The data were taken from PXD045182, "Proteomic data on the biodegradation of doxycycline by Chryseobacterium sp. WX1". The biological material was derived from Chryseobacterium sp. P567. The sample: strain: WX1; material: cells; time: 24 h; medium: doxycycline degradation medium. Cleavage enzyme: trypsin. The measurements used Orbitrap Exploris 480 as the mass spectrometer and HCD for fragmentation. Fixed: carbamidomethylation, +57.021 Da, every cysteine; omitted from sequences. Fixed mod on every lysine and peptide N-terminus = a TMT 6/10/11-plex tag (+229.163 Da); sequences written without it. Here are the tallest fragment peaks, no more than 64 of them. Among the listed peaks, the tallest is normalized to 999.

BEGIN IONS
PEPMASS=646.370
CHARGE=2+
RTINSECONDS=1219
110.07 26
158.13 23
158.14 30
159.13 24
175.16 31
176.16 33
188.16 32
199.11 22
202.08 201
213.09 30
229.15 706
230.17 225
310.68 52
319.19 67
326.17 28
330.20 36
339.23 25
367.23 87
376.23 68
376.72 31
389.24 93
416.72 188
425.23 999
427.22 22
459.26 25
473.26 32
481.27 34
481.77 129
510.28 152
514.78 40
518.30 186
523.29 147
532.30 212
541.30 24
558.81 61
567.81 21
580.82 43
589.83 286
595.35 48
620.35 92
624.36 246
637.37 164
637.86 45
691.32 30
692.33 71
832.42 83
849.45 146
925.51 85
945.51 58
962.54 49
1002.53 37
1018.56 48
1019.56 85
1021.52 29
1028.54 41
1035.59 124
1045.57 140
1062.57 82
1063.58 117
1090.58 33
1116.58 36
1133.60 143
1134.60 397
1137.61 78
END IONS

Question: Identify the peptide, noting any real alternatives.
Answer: HNRPDLTPL 99%

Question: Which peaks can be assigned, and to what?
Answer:
y2: 229.15
y3: 330.20
y8: 925.51
b1: 367.23
b2: 481.27
b5: 849.45
b5++: 425.23
b6: 962.54
b6++: 481.77
b7: 1063.58
b7++: 532.30
b8++: 580.82
b3-NH3: 620.35
b5-NH3: 832.42
b5-NH3++: 416.72
b6-NH3: 945.51
b6-NH3++: 473.26
b7-H2O: 1045.57
b7-H2O++: 523.29
a1: 339.23
a7: 1035.59
p-NH3++: 637.86
TP internal: 199.11
PD internal: 213.09
PDL internal: 326.17
PDLT internal: 427.22
immonium H: 110.07
cleaved tag: 230.17

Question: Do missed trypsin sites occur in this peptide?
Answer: None.

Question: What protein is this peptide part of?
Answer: Nucleotide sugar dehydrogenase (EU348_16750, A0A411DQT2, Chryseobacterium indologenes), residues 100 to 108.

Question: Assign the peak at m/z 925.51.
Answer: Peak m/z 925.51 -> y8: the last 8 residues (NRPDLTPL), charge 1+.

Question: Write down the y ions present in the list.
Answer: y2, y3 and y8.